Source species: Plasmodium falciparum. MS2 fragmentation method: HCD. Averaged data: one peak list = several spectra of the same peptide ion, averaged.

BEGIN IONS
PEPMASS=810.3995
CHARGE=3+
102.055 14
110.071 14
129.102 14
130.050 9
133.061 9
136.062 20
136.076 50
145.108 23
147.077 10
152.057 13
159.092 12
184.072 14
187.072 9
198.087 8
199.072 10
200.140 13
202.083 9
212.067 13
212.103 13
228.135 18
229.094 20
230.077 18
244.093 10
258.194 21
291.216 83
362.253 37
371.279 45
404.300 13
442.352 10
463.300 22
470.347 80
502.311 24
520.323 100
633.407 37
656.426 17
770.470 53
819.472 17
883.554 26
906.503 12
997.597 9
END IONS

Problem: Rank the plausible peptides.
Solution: {"[+144.1021]-LIVWNINT[+79.9663]DDDSGEIGTAK[+144.1021]": "85%", "[+144.1021]-LIVWNINTDDDS[+79.9663]GEIGTAK[+144.1021]": "15%"}

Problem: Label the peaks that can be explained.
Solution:
102.055	immonium E
145.108	cleaved tag
159.092	immonium W
187.072	internal GE
200.140	internal NI-CO
228.135	internal NI
258.194	b1
291.216	y1
362.253	y2
371.279	b2
442.352	a3
463.300	y3
470.347	b3
502.311	y4-H2O
520.323	y4
633.407	y5
656.426	b4
770.470	b5
819.472	y7
883.554	b6
906.503	y8
997.597	b7

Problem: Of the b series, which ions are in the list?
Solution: b1, b2, b3, b4, b5, b6 and b7.

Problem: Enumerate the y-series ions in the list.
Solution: y1, y2, y3, y4, y5, y7 and y8.

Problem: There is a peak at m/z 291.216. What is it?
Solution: m/z 291.216 = y1; the last residue (K), charge 1+.